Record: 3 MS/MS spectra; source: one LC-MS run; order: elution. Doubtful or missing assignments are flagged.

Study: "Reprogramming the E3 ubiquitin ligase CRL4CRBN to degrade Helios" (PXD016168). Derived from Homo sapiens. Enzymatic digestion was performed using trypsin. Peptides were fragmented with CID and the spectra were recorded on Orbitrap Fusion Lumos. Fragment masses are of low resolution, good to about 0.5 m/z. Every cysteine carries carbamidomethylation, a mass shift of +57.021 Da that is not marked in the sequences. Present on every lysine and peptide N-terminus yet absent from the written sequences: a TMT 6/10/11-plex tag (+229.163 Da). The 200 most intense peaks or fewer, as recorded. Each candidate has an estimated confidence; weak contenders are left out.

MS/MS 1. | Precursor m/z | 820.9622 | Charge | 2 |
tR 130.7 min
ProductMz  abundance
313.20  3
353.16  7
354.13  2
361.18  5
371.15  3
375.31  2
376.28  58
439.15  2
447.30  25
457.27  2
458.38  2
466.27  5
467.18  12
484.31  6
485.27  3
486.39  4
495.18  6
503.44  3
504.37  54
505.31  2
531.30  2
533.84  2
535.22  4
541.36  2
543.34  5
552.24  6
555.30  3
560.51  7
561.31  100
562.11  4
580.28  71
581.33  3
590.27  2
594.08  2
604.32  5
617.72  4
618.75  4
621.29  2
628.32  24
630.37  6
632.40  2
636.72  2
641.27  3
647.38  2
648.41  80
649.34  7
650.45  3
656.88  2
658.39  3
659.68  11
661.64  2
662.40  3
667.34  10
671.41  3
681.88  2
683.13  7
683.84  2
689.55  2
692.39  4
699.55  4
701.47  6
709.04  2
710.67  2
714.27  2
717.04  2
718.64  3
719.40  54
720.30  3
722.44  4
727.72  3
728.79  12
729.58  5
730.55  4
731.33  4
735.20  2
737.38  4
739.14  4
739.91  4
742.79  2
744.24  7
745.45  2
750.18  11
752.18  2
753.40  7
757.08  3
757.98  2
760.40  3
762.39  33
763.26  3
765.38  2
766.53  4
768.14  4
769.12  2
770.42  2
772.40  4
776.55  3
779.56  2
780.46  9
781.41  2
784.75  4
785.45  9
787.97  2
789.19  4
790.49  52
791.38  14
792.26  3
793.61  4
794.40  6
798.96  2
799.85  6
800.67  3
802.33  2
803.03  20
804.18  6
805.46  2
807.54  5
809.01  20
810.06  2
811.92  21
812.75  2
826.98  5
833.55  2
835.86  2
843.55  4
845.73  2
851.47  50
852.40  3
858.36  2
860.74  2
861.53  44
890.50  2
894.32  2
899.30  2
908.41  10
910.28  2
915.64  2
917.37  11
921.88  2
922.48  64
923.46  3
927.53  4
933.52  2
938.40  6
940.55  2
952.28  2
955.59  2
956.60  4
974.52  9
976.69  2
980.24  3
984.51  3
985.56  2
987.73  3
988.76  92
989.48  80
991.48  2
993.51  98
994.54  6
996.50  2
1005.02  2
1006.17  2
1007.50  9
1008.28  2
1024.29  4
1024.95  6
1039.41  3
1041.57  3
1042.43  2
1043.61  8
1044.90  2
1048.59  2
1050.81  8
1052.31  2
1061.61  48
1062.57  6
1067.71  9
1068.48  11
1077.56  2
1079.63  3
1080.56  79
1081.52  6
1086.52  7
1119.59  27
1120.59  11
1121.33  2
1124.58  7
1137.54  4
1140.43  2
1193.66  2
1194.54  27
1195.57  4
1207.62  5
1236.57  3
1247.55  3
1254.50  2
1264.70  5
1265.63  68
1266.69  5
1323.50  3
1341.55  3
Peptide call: none found

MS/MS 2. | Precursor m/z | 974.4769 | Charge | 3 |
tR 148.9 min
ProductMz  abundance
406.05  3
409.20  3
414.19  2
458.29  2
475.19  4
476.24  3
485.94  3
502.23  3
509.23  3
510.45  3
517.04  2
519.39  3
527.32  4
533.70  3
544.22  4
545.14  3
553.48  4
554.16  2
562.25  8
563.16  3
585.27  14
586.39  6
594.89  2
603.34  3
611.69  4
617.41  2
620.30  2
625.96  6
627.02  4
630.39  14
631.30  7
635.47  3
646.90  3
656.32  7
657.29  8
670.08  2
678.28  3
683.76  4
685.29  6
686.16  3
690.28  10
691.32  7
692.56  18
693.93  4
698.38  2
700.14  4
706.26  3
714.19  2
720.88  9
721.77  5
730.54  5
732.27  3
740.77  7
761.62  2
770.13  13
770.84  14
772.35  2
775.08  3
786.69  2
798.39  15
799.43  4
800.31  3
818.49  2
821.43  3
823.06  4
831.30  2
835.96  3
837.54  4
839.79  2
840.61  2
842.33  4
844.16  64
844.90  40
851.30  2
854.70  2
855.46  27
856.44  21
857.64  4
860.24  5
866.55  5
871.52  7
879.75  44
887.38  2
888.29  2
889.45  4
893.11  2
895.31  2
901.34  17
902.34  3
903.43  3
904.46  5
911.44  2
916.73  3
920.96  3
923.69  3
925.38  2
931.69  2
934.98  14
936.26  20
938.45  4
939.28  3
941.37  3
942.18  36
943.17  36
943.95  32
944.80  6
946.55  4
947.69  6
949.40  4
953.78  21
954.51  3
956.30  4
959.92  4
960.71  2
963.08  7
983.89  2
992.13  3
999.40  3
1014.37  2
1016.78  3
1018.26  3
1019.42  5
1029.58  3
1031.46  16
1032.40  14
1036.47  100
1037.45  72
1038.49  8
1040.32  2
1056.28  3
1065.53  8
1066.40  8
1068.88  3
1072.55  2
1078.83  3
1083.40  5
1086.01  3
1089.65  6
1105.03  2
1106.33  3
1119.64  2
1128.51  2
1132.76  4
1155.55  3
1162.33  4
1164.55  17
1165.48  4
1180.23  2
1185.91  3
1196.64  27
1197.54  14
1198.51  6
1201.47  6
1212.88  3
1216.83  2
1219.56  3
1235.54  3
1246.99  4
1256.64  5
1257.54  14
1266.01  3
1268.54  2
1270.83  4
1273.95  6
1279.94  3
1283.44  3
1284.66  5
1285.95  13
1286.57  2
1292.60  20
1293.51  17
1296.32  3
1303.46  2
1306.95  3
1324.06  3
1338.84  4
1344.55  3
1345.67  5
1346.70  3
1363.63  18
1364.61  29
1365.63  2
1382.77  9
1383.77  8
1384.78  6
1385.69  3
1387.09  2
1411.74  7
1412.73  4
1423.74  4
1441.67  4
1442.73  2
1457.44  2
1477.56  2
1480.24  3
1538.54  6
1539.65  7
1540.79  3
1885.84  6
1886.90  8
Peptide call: none found

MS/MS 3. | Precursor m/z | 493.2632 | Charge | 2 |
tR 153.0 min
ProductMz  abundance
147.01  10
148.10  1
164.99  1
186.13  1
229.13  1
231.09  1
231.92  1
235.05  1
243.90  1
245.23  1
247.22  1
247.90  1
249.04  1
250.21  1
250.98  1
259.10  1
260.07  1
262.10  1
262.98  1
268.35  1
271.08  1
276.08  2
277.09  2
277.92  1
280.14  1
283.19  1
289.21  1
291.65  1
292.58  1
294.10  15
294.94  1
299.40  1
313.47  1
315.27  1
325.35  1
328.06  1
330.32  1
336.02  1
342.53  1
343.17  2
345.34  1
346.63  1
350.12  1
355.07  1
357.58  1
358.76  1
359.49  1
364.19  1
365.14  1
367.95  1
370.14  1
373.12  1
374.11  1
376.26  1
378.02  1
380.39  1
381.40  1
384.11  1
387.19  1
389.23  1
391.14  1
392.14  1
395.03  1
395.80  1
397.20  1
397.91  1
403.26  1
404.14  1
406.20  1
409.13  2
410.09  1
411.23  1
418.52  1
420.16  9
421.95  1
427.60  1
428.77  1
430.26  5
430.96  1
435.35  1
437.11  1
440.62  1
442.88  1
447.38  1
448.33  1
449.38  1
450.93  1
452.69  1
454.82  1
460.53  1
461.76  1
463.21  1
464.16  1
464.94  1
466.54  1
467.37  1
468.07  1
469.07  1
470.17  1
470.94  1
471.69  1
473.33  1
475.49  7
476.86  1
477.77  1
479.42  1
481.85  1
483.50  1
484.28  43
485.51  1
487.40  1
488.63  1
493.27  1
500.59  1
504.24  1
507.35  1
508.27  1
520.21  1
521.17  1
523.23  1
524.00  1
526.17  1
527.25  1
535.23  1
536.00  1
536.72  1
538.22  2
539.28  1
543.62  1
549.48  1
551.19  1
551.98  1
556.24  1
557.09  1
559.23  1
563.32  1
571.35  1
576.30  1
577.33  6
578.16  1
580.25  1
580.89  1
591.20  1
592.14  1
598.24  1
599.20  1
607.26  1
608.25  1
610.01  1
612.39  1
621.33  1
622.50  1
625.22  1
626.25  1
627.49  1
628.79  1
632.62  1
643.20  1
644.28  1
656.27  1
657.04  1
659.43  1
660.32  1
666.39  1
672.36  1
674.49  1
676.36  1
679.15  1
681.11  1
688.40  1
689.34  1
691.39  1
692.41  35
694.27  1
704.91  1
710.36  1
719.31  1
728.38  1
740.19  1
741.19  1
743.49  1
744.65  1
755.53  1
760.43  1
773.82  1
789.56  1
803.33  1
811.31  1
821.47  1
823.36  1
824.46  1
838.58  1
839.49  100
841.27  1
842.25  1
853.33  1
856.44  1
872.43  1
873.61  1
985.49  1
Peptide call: not identified